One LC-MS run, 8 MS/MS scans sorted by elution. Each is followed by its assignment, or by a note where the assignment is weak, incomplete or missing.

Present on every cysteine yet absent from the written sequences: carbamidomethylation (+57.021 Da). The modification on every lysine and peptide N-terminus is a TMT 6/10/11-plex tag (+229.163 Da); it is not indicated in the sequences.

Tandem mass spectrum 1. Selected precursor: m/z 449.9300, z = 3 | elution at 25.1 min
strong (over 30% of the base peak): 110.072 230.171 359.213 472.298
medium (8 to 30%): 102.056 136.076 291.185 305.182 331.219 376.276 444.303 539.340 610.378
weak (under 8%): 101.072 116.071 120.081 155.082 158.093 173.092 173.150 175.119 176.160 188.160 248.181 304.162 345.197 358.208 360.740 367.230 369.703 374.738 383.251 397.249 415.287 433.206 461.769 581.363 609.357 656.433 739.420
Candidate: ELHEAYK
Confidence in the match: 99%
Elemental formula: C56[13C]8H100N12[15N]2O17
Theoretical neutral mass: 1346.7600 Da
Precursor mass error: +6.1 ppm
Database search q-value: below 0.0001
Protein's organism: Mus musculus
Fragment ions: H immonium at 110.072; b1 at 359.213; b2 at 472.298; tag ion at 230.171; y1 at 376.276; y2 at 539.340; E immonium at 102.056; a2 at 444.303; y3 at 610.378; Y immonium at 136.076; b3^2+ at 305.182; a1 at 331.219; b3 at 609.357; a3 at 581.363; y4 at 739.420; b4^2+ at 369.703

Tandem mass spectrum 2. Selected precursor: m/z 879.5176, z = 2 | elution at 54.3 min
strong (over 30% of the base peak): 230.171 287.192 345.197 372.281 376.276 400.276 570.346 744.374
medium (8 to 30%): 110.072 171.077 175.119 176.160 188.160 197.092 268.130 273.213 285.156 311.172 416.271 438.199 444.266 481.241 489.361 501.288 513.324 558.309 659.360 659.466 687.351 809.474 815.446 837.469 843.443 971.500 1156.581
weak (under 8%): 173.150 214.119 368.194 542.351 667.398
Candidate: DVGGEGVQQGLLK
Confidence in the match: 99%
Elemental formula: C71[13C]8H134N18[15N]2O24
Theoretical neutral mass: 1757.0089 Da
Precursor mass error: +6.7 ppm
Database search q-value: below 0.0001
Protein's organism: Mus musculus
Fragment ions: tag ion at 230.171; b1 at 345.197; y1 at 376.276; b6 at 744.374; y2 at 489.361; y4 at 659.466; b7 at 843.443; b5 at 687.351; b2 at 444.266; a7 at 815.446; a2 at 416.271; b8 at 971.500; b4 at 558.309; b3 at 501.288; a5 at 659.360; GVQ internal at 285.156; b10 at 1156.581; VGG internal at 214.119

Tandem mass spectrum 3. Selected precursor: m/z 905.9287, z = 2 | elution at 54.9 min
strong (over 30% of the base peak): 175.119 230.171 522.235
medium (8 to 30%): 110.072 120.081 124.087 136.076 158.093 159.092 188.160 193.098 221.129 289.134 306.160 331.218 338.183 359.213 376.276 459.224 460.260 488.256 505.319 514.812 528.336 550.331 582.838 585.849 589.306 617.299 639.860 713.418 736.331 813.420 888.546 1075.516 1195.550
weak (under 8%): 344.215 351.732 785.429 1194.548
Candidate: EEEPVFDVDSEMR
Confidence in the match: 99%
Elemental formula: C74[13C]4H120N17[15N]O29S
Theoretical neutral mass: 1809.8294 Da
Precursor mass error: +7.4 ppm
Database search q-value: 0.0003
Protein's organism: Mus musculus
Fragment ions: tag ion at 230.171; y1 at 175.119; y4 at 522.235; b3 at 617.299; y2 at 306.160; b2 at 488.256; b1 at 359.213; F immonium at 120.081; y6 at 736.331; a3 at 589.306; a1 at 331.218; y1-NH3 at 158.093; a2 at 460.260; b5 at 813.420; y2-NH3 at 289.134; b7 at 1075.516; PVFD internal at 459.224; y10 isotope at 1195.550; y10 at 1194.548; a5 at 785.429

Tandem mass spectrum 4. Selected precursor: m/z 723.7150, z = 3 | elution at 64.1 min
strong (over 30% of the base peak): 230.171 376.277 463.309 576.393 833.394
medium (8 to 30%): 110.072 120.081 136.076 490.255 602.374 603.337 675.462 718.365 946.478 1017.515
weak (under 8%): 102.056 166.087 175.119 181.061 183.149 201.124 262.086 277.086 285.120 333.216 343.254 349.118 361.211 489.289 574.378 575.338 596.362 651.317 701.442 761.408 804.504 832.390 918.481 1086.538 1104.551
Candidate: MEIDDLASNM(+15.99)EVISK
Confidence in the match: 99%
Elemental formula: C86[13C]8H159N19[15N]2O32S2
Theoretical neutral mass: 2168.1111 Da
Precursor mass error: +5.6 ppm
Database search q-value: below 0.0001
Protein's organism: Mus musculus
Fragment ions: b5 at 833.394; y2 at 463.309; y3 at 576.393; tag ion at 230.171; y1 at 376.277; b6 at 946.478; b2 at 490.255; b4 at 718.365; y4 at 675.462; b7 at 1017.515; b3 at 603.337; y5 at 804.504; M(+15.99)E internal at 277.086; b1 at 361.211; E immonium at 102.056; NM(+15.99) internal at 262.086; b8-H2O at 1086.538; IS internal at 201.124; b8 at 1104.551; a6 at 918.481; a3 at 575.338; SNM(+15.99) internal at 349.118; a1 at 333.216

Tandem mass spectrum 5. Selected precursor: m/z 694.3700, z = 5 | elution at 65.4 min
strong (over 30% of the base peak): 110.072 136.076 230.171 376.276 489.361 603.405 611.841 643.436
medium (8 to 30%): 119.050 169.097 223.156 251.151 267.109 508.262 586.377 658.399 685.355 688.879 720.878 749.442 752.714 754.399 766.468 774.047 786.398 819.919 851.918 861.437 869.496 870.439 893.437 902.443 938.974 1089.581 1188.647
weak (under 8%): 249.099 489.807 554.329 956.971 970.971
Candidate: YDKIEDM(+15.99)AMM(+15.99)THLHEPGVLYNLK
Confidence in the match: 65%
Alternatives: YDKIEDM(+15.99)AMMTHLHEP(+15.99)GVLYNLK, 20%
Protein's organism: Mus musculus
Fragment ions, assuming the first: H immonium at 110.072; Y immonium at 136.076; y1 at 376.276; y3 at 603.405; tag ion at 230.171; b6^2+ at 611.841; y2 at 489.361; y4 at 766.468; y3-NH3 at 586.377; b9^2+ at 786.398; b7^2+ at 685.355; b8^2+ at 720.878; HE internal at 267.109; y4-NH3 at 749.442; HL internal at 251.151; b2 at 508.262; HL-CO internal at 223.156; b4^2+ at 489.807; b5^2+ at 554.329; HE-H2O internal at 249.099

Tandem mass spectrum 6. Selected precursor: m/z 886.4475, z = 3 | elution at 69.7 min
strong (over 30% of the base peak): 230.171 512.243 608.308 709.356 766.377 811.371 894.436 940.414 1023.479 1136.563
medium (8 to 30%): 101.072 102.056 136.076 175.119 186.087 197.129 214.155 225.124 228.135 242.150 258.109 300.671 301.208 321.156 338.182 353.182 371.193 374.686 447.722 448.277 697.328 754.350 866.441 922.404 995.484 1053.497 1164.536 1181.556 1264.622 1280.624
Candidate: AFCTGQELQLVQLEGGGGSGTYR
Confidence in the match: 99%
Elemental formula: C111[13C]4H182N31[15N]O38S
Theoretical neutral mass: 2656.3118 Da
Precursor mass error: +3.3 ppm
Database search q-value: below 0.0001
Protein's organism: Mus musculus
Fragment ions: b7 at 1023.479; y9 at 811.371; b6 at 894.436; y10 at 940.414; b4 at 709.356; b3 at 608.308; b5 at 766.377; b8 at 1136.563; tag ion at 230.171; y1 at 175.119; LQ internal at 242.150; y11 at 1053.497; y12 at 1181.556; b9 at 1264.622; Q immonium at 101.072; b2 at 448.277; y8 at 754.350; a7 at 995.484; b1 at 301.208; GQ internal at 186.087; E immonium at 102.056; y13 at 1280.624; y12-NH3 at 1164.536; a6 at 866.441; Y immonium at 136.076; y7 at 697.328; LQ-CO internal at 214.155; QE internal at 258.109; VQ internal at 228.135; y2-NH3 at 321.156; y10-H2O at 922.404; y2 at 338.182; QEL internal at 371.193; QEL-H2O internal at 353.182

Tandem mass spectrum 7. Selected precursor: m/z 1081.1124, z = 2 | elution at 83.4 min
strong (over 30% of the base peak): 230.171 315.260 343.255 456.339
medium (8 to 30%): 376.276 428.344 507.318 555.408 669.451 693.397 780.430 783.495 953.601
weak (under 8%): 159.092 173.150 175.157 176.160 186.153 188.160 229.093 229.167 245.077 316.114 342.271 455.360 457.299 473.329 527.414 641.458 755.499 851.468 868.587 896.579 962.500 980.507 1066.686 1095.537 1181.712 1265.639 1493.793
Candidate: IIVNNLGIDEASWMK
Confidence in the match: 99%
Elemental formula: C92[13C]8H163N21[15N]2O27S
Theoretical neutral mass: 2160.2019 Da
Precursor mass error: +3.9 ppm
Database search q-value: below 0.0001
Protein's organism: Mus musculus
Fragment ions: tag ion at 230.171; b1 at 343.255; b2 at 456.339; a1 at 315.260; y1 at 376.276; b3 at 555.408; y2 at 507.318; b5 at 783.495; b4 at 669.451; y3 at 693.397; y4 at 780.430; a2 at 428.344; b7 at 953.601; y5 at 851.468; y6 at 980.507; b6 at 896.579; W immonium at 159.092; y7 at 1095.537; a5 at 755.499; y9 at 1265.639; a3 at 527.414; b9 at 1181.712; a4 at 641.458; NN internal at 229.093; y6-H2O at 962.500; a6 at 868.587; DE internal at 245.077; b8 at 1066.686; DEA internal at 316.114

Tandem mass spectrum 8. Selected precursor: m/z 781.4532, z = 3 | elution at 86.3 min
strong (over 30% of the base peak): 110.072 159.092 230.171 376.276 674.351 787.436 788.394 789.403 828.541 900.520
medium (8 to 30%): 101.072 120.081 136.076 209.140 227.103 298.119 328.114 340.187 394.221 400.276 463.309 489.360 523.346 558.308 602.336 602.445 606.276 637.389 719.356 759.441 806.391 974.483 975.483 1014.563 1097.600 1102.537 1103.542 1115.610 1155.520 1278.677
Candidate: GICNLLNTYHVPELIK
Confidence in the match: 99%
Elemental formula: C101[13C]8H178N24[15N]2O28S
Theoretical neutral mass: 2341.3234 Da
Precursor mass error: +6.1 ppm
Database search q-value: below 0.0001
Protein's organism: Mus musculus
Fragment ions: H immonium at 110.072; y5 at 828.541; y1 at 376.276; tag ion at 230.171; b5 at 787.436; b4 at 674.351; b6 at 900.520; Y immonium at 136.076; y2 at 489.360; y3 at 602.445; b7 at 1014.563; PE internal at 227.103; b8 at 1115.610; PEL internal at 340.187; b8-H2O at 1097.600; a5 at 759.441; b2 at 400.276; b9 at 1278.677

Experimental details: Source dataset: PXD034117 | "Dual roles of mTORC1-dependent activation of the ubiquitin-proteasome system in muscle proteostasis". Taxon: Mus musculus. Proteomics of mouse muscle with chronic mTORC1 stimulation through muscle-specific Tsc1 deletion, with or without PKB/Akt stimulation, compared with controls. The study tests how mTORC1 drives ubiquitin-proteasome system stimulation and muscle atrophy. Sample conditions: material: skeletal muscle. The protease used was trypsin. Source instrument: Q Exactive HF.